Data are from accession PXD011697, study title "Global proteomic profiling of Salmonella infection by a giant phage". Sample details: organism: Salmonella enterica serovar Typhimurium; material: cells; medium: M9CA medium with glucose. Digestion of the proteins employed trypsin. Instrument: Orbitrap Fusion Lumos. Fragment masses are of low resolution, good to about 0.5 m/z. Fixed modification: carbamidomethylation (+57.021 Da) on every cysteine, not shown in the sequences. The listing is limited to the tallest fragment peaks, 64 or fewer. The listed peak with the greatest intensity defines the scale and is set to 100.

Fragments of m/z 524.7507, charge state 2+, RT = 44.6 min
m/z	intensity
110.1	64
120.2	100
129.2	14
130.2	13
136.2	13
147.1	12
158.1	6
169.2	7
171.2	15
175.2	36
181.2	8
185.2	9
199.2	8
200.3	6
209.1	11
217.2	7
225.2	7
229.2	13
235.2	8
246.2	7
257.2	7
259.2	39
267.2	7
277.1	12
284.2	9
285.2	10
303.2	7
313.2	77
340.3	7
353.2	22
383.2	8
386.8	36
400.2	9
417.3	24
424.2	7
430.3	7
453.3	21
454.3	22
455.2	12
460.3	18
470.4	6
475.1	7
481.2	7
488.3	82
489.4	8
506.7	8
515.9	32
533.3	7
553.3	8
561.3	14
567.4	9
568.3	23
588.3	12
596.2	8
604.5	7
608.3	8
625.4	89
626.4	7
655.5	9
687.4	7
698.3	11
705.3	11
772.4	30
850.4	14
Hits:
1. (ac)-SFFHANQR [almost certain]
Modifications: acetylation on the N-terminus
Molecular formula: C47H65N15O13
Calculated monoisotopic mass: 1047.4886 Da
Matched intensity: 64%
Order not fixed by the main ion series: none
Assigned peaks: 110.1: Imm-H; 120.2: Imm-F; 158.1: y1-NH3+; 175.2: y1+; 259.2: b2-H2O+; 277.1: b2+; 285.2: y2-H2O+; 303.2: y2+; 313.2: y5++; 386.8: y6++; 400.2: y3-NH3+; 417.3: y3+; 424.2: b3+; 460.3: y7++; 470.4: y4-H2O+; 488.3: y4+; 489.4: y4+ isotope; 515.9: prec-H2O++; 533.3: a4+; 561.3: b4+; 608.3: y5-NH3+; 625.4: y5+; 626.4: y5+ isotope; 772.4: y6+